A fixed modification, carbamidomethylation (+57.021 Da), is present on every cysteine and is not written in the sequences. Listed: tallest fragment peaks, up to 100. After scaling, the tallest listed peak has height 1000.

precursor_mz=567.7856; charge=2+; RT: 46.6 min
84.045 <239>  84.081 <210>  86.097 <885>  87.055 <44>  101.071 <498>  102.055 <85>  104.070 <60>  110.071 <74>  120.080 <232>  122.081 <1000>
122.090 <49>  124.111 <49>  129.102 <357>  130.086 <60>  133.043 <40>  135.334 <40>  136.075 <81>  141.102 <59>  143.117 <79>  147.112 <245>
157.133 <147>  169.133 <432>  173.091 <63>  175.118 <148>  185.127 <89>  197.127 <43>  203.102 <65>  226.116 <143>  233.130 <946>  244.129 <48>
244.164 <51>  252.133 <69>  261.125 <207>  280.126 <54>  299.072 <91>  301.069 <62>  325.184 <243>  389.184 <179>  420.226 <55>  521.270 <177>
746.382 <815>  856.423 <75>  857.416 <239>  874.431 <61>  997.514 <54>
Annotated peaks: 84.045 = Q-NH3 immonium, 84.081 = K-NH3 immonium, 86.097 = L/I immonium, 101.071 = Q immonium, 129.102 = y1-H2O, 130.086 = y1-NH3, 133.043 = C(cam) immonium, 147.112 = y1, 197.127 = b2-CH4SO, 226.116 = int(QP), 233.130 = a2, 252.133 = y4-H2O²⁺, 261.125 = b2, 325.184 = b3-CH4SO, 389.184 = b3, 420.226 = y3, 521.270 = y4, 746.382 = y6, 856.423 = y7-H2O, 857.416 = y7-NH3, 874.431 = y7
Peptide: M[Oxidation]IQPQTCLK
Match confidence: 99%
Modifications: oxidation on M1; Calculated monoisotopic mass: 1133.5573 Da; Mass error: -0.6 ppm; Matched intensity: 65%; Backbone bonds with an ion: 5 of 8; Measured neutral mass: 1133.557 Da; Order not fixed by the main ion series: M1-I2, P4-Q5, C7-L8

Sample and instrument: Shipboard incubation experiments with natural coastal Antarctic phytoplankton communities tested whether zinc, iron and vitamin B12 limit growth. Seawater was amended with iron, zinc, B12, combinations, or the iron chelator desferrioxamine B, and the biomass was analysed by metaproteomics to detect zinc and iron stress proteins. Experimental condition: organism: marine phytoplankton community (marine metagenome); material: seawater particulate biomass on GFF filter; setting: coastal Antarctic surface ocean, shipboard incubation. Proteins were cut into peptides with trypsin. The data come from Orbitrap Fusion.